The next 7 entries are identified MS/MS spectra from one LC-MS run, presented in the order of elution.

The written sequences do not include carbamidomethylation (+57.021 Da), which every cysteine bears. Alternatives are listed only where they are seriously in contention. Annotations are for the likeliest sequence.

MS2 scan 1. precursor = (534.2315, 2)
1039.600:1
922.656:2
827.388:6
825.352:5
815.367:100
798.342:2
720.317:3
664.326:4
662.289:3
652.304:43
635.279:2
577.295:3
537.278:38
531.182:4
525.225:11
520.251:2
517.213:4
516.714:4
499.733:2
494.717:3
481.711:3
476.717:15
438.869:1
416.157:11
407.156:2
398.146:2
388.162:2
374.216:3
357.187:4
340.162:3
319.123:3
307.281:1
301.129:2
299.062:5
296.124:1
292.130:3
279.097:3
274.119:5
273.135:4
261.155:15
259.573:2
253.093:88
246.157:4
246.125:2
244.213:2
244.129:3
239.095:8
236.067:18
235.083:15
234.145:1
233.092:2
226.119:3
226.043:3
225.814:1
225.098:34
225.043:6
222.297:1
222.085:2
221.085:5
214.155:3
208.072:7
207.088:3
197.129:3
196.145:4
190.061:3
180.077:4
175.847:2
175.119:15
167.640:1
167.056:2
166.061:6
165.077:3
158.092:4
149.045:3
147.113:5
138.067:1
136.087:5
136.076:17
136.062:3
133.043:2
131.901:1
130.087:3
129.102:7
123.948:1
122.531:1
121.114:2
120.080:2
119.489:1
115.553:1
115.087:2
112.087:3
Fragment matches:
175.12	y1
246.16	y2
374.22	y3
537.28	y4
652.30	y5
815.37	y6
476.72	y7²⁺
253.09	b2
416.16	b3
531.18	b4
158.09	y1-NH3
357.19	y3-NH3
520.25	y4-NH3
635.28	y5-NH3
798.34	y6-NH3
235.08	b2-H2O
398.15	b3-H2O
225.10	a2
388.16	a3
525.23	p-H2O²⁺
273.14	HY-CO internal
279.10	YD internal
292.13	YQ internal
301.13	HY internal
407.16	DYQ internal
112.09	imm R-NH3
136.08	imm Y
Best hit: DHYDYQAR
Confidence: firm
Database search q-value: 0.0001
Residues whose order the peaks leave open: none

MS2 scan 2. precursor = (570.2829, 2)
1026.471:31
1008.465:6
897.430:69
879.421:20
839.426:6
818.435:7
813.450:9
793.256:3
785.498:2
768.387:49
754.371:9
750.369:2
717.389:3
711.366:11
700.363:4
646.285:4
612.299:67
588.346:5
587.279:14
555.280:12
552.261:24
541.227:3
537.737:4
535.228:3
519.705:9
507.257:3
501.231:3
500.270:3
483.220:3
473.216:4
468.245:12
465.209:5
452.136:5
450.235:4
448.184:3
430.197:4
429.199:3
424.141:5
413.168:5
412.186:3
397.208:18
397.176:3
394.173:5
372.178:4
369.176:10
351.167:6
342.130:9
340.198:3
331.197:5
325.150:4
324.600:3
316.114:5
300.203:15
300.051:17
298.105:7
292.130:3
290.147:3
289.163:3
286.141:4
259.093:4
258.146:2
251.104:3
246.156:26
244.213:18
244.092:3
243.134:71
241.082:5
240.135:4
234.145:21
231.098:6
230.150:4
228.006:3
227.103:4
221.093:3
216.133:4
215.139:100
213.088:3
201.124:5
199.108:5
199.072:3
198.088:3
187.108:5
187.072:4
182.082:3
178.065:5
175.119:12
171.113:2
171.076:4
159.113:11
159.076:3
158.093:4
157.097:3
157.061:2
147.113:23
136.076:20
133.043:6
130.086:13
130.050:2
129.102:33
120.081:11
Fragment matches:
147.11	y1
234.15	y2
397.21	y3
468.25	y4
555.28	y5
612.30	y6
711.37	y7
768.39	y8
897.43	y9
1026.47	y10
243.13	b2
372.18	b3
429.20	b4
129.10	y1-H2O
130.09	y1-NH3
216.13	y2-H2O
450.24	y4-H2O
879.42	y9-H2O
1008.47	y10-H2O
215.14	a2
157.10	GV internal
159.08	SA internal
187.07	EG internal
231.10	EE-CO internal
241.08	EE-H2O internal
251.10	YS internal
259.09	EE internal
286.14	EGV internal
298.11	EEG-H2O internal
316.11	EEG internal
136.08	imm Y
Best hit: IEEGVGSAYSK
Confidence: firm
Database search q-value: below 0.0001
Species: Entamoeba histolytica
Residues whose order the peaks leave open: none

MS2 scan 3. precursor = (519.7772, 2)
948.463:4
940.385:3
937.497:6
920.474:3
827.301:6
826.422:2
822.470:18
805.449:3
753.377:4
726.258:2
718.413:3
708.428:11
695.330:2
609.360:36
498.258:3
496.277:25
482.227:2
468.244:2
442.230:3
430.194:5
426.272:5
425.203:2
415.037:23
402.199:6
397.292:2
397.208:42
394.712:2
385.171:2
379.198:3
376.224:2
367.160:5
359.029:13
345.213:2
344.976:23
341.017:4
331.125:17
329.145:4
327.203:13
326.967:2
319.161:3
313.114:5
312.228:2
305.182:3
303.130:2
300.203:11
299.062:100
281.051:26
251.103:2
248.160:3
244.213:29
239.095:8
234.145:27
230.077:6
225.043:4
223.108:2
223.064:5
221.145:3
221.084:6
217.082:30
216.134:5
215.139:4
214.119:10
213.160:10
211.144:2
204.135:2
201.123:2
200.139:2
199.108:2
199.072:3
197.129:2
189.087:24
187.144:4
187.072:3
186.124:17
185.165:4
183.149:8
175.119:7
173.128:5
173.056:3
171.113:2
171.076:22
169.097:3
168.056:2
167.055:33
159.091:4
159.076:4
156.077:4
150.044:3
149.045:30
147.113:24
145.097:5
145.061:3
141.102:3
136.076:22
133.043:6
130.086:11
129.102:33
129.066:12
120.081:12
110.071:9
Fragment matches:
147.11	y1
234.15	y2
397.21	y3
496.28	y4
609.36	y5
305.18	y5²⁺
708.43	y6
822.47	y7
937.50	y8
217.08	b2
331.13	b3
430.19	b4
129.10	y1-H2O
130.09	y1-NH3
216.13	y2-H2O
379.20	y3-H2O
805.45	y7-NH3
920.47	y8-NH3
199.07	b2-H2O
313.11	b3-H2O
189.09	a2
303.13	a3
402.20	a4
312.23	VLV internal
327.20	NVL internal
329.15	DNV internal
376.22	LVY internal
426.27	NVLV internal
442.23	DNVL internal
136.08	imm Y
Best hit: TDNVLVYSK
Confidence: firm
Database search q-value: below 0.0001
Residues whose order the peaks leave open: none

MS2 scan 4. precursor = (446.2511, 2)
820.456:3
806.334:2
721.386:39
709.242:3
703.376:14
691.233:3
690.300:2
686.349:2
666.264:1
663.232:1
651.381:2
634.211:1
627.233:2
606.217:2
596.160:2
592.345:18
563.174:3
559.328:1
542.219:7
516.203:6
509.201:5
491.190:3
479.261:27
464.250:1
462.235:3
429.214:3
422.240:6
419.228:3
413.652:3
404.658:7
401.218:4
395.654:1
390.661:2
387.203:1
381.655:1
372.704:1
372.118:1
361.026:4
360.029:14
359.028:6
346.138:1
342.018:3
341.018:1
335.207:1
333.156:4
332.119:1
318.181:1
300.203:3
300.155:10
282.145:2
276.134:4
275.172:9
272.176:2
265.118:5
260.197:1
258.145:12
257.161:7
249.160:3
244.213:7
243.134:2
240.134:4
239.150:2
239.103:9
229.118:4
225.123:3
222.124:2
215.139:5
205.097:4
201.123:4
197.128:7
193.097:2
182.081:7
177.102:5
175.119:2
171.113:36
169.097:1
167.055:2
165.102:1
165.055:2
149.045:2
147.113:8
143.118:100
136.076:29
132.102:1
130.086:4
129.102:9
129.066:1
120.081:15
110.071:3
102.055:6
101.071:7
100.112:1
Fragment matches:
147.11	y1
275.17	y2
422.24	y3
479.26	y4
240.13	y4²⁺
592.35	y5
721.39	y6
820.46	y7
171.11	b2
300.16	b3
129.10	y1-H2O
130.09	y1-NH3
257.16	y2-H2O
258.15	y2-NH3
462.24	y4-NH3
703.38	y6-H2O
282.15	b3-H2O
143.12	a2
177.10	GF-CO internal
201.12	VE-CO internal
205.10	GF internal
215.14	EI-CO internal
225.12	EI-H2O internal
229.12	VE internal
243.13	EI internal
276.13	FQ internal
318.18	IGF internal
333.16	GFQ internal
101.07	imm Q
102.06	imm E
120.08	imm F
Best hit: AVEIGFQK
Confidence: firm
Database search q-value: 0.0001
Species: Entamoeba histolytica
Residues whose order the peaks leave open: none

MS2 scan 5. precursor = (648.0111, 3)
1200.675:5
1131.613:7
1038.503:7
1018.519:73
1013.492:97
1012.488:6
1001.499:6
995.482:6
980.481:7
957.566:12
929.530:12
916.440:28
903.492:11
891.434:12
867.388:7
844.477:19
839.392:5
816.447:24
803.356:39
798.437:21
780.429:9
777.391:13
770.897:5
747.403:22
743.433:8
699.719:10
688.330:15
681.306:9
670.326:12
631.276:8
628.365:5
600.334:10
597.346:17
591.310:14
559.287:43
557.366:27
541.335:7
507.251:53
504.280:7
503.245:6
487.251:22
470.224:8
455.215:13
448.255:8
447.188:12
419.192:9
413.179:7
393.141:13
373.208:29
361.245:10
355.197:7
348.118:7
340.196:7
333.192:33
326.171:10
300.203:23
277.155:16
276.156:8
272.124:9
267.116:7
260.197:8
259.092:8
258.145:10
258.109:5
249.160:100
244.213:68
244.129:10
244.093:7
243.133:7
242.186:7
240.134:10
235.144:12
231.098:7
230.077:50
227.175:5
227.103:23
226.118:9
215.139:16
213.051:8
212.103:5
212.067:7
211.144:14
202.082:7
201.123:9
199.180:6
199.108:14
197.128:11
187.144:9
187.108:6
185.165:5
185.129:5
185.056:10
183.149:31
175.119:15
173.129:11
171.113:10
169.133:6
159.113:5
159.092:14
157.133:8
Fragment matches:
333.19	y2
559.29	y4
688.33	y5
803.36	y6
916.44	y7
1013.49	y8
507.25	y8²⁺
242.19	b2
541.34	b5
628.37	b6
816.45	b8
929.53	b9
995.48	y8-H2O
777.39	y14-H2O²⁺
798.44	b8-H2O
240.13	AVS-H2O internal
258.15	AVS internal
326.17	PLD internal
413.18	PEW internal
455.22	PLDE internal
681.31	PLDEPE internal
159.09	imm W
Best hit: LKEAVSSTLPLDEPEWK
Confidence: firm
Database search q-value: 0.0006
Species: Entamoeba histolytica
Residues whose order the peaks leave open: L1-K2, E3-V5, S7-T8, P14-E15, W16-K17
Likely also present: EEFNWSEVTR [z=2] - y1 175.12, b2 259.09, y4 504.28, y5 591.31, y7 891.43, y8 1038.50

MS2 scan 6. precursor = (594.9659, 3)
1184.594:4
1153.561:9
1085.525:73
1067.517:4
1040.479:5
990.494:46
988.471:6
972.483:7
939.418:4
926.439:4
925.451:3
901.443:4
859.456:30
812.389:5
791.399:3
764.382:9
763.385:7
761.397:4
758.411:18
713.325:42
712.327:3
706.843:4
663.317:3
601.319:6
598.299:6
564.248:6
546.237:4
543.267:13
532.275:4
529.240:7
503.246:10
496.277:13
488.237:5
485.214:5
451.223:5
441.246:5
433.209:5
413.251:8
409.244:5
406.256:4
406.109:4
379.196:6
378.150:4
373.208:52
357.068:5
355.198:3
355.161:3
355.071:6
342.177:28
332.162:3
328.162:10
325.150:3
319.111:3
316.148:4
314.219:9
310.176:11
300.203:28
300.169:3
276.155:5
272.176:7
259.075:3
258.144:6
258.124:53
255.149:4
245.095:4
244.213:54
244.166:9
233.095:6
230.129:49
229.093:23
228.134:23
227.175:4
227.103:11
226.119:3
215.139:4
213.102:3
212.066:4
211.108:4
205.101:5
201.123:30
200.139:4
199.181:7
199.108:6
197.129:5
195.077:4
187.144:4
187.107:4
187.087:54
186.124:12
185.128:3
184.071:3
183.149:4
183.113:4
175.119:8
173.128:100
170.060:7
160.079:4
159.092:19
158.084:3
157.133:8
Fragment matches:
276.16	y2
373.21	y3
187.11	y3²⁺
488.24	y4
601.32	y5
764.38	y6
901.44	y7
451.22	y7²⁺
988.47	y8
1085.53	y9
543.27	y9²⁺
1184.59	y10
706.84	y12²⁺
763.39	y13²⁺
258.12	b2
258.14	y2-H2O
355.20	y3-H2O
1067.52	y9-H2O
230.13	a2
328.16	NNV internal
342.18	LNN internal
441.25	LNNV internal
485.21	PSHY internal
529.24	HYLD internal
598.30	PSHYL internal
713.33	PSHYLD internal
159.09	imm W
Best hit: AWLNNVPSHYLDPEK
Confidence: firm
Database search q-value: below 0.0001
Species: Entamoeba histolytica
Residues whose order the peaks leave open: A1-W2, E14-K15
Likely also present: SIMTYVSVYK [z=2] - b2 201.12, y2 310.18, b3 332.16, y3 409.24, b4 433.21, y4 496.28, y6 758.41, y7 859.46, y8 990.49

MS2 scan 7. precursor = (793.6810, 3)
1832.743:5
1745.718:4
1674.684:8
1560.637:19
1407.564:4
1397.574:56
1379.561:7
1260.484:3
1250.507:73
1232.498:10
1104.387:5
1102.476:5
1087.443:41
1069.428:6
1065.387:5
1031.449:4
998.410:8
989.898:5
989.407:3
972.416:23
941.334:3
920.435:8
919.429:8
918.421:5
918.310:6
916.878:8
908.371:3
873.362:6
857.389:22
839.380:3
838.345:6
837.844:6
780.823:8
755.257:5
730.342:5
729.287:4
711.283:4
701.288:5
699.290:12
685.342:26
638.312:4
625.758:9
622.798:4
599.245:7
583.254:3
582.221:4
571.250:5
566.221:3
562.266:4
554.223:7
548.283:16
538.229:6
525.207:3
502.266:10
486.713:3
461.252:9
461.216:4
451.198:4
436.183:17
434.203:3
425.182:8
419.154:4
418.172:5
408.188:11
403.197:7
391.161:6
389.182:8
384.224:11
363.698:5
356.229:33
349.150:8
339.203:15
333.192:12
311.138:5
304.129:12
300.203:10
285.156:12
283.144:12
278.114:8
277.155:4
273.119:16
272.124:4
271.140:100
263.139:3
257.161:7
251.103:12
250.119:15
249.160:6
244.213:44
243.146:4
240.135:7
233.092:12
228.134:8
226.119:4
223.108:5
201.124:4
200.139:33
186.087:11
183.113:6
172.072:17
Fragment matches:
333.19	y2
461.25	y4
548.28	y5
685.34	y6
857.39	y8
972.42	y9
486.71	y9²⁺
1087.44	y10
1250.51	y11
625.76	y11²⁺
1397.57	y12
699.29	y12²⁺
1560.64	y13
780.82	y13²⁺
1674.68	y14
837.84	y14²⁺
1745.72	y15
873.36	y15²⁺
1832.74	y16
916.88	y16²⁺
998.41	y17²⁺
271.14	b3
384.22	b4
839.38	y8-H2O
1069.43	y10-H2O
1232.50	y11-H2O
1379.56	y12-H2O
908.37	y16-NH3²⁺
989.41	y17-H2O²⁺
989.90	y17-NH3²⁺
243.15	a3
356.23	a4
172.07	GN internal
186.09	AN internal
200.14	NI-CO internal
223.11	YS-CO internal
228.13	NI internal
233.09	YS-H2O internal
249.16	IY-CO internal
250.12	NY-CO internal
251.10	YS internal
273.12	SAN internal
277.16	IY internal
278.11	NY internal
283.14	YF-CO internal
285.16	GNI internal
311.14	YF internal
349.15	ANY internal
425.18	NYF internal
436.18	YSAN internal
838.35	y14²⁺+i
Best hit: VGNIYSANYFYDDGDHSGAWK
Confidence: firm
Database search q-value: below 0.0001
Species: Entamoeba histolytica
Residues whose order the peaks leave open: V1-N3, G14-D15, G18-A19, W20-K21

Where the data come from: The sample derives from Entamoeba histolytica HM-1:IMSS. Sample details: strain: HM-1:IMSS; material: trophozoites; genotype: empty vector (pEhEx-HA mock); treatment: DSP crosslinking; medium: BIS medium; extract: anti-HA co-immunoprecipitation eluate. Proteins were digested with trypsin. Which instrument? Orbitrap Fusion Lumos.